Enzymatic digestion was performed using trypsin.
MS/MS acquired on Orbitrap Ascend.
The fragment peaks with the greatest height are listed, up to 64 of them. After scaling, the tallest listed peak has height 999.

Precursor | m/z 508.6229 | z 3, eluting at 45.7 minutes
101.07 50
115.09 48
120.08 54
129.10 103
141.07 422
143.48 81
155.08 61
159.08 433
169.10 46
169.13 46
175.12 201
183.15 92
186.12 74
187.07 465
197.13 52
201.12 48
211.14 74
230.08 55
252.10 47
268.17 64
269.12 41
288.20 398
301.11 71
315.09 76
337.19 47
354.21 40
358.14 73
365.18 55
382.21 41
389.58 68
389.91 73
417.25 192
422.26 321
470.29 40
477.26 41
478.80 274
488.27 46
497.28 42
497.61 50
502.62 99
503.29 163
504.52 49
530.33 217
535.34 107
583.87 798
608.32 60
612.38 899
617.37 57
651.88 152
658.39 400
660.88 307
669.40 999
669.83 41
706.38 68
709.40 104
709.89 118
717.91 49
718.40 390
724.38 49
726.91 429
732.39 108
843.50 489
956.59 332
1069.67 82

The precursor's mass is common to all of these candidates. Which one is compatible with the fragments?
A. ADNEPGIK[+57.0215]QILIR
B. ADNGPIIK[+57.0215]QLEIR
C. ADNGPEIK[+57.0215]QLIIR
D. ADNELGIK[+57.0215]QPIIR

Option B. How many b and y ions does each candidate match? 7 for A, 18 for B, 11 for C and 7 for D.

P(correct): 90%
Fragment assignments: y11 2+ 669.40, y10 2+ 612.38, y9 2+ 583.87, y6 843.50, b2 187.07, a2 159.08, y12 2+ 726.91, y5 658.39, y2 288.20, y12-NH3 2+ 718.40, y7 956.59, y6 2+ 422.26, y11-NH3 2+ 660.88, y7 2+ 478.80, y4 530.33, y1 175.12, y3 417.25, y8 2+ 535.34, prec-H2O 3+ 502.62, int. PI-CO 183.15, y8 1069.67, int. PI 211.14, b4 358.14, b3 301.11, int. GPI 268.17, int. GP 155.08, int. DN 230.08, imm(Q) 101.07, y12-H2O 2+ 717.91, int. NGPI 382.21, int. NGP 269.12, y7-NH3 2+ 470.29